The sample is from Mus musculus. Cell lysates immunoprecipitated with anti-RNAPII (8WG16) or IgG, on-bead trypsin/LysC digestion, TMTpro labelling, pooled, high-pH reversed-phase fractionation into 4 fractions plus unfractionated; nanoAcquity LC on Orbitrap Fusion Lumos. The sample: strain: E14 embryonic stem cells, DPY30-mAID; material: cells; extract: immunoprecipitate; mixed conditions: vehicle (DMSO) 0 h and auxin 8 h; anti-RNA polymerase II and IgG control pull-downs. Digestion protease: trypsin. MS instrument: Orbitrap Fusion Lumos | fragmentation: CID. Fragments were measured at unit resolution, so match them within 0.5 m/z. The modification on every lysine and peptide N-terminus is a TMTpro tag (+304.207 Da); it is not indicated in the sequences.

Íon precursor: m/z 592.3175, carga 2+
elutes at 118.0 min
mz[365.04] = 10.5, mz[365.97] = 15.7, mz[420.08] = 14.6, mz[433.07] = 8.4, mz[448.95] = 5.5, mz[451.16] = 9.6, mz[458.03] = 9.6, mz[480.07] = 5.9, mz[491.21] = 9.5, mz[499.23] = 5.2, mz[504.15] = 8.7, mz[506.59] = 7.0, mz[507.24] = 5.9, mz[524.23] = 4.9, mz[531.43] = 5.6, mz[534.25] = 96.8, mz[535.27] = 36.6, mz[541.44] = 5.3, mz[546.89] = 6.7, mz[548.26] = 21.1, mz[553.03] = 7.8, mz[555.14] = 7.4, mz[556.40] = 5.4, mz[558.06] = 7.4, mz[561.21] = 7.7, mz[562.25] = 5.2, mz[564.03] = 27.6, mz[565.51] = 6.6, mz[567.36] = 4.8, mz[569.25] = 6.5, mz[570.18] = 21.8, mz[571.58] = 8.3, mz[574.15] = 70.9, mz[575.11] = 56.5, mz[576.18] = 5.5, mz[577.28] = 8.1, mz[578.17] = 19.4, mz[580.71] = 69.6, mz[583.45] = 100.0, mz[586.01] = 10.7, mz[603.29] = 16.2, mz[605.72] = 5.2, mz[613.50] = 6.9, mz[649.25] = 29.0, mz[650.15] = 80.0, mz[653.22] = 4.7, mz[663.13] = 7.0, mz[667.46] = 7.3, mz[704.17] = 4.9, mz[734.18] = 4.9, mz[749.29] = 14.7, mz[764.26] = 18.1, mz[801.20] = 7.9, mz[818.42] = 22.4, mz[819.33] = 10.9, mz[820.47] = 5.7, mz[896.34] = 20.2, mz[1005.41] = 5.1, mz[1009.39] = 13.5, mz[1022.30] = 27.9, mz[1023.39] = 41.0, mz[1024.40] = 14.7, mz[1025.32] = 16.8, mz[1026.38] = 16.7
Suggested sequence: DDDVFLR (0.99)
Modified residues: only the fixed ones | Theoretical neutral mass: 1182.6205 Da | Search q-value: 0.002 | Protein match: DNA-directed RNA polymerase II subunit RPB1 (Polr2a, P08775) | Location: 1280-1286 | Peptide ends: one end was not made by the enzyme | Residues whose order the peaks leave open: none
Peak annotations:
  534.25 y_4
  649.25 y_5 +D
  764.26 y_6 +D
  420.08 b_1 +D
  650.15 b_3 +DD
  749.29 b_4 +V
  896.34 b_5 +F
  1009.39 b_6 +L
  507.24 a_2
  583.45 precursor-18^2
  535.27 y_4 M+1